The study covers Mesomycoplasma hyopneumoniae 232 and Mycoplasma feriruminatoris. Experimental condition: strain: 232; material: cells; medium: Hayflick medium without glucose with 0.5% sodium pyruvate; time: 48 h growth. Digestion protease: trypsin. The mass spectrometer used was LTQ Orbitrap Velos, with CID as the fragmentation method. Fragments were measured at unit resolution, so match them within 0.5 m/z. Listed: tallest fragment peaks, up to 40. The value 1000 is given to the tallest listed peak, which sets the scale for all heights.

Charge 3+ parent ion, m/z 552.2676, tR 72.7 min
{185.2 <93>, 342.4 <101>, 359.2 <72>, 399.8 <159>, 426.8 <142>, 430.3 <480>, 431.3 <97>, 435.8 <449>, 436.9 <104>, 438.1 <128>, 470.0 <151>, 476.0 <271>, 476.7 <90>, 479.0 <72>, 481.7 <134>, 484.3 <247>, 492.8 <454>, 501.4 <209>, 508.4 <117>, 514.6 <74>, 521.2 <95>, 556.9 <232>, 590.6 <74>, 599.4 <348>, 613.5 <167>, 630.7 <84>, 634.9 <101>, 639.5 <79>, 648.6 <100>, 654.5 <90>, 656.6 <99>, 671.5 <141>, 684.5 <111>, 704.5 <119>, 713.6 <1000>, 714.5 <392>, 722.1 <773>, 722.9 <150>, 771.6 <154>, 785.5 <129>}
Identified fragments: 359.2 [y3 +ALR]; 430.3 [y4 +A]; 671.5 [y6 +QI]; 785.5 [y7 +N]; 470.0 [y8^2 +D[+37.9469]]; 648.6 [y11^2 +QND]; 722.1 [y12^2 +F]; 771.6 [y13^2 +V]; 435.8 [b7^2]; 492.8 [b8^2 +N]; 556.9 [b9^2 +Q]; 613.5 [b10^2 +I]; 684.5 [b12^2 +AA]; 654.5 [y6-17]; 639.5 [y11-18^2]; 426.8 [b7-18^2]; 185.2 [a2]; 342.4 [b3-18 or y3-17]; 431.3 [y4 M+1]
Suggested sequence: LVFQNDDNQIAALR + a calcium ion in place of two protons (+37.947 Da) (site open) (confidence 90%)
Taxon: Mesomycoplasma hyopneumoniae
Measured neutral mass: 1653.781 Da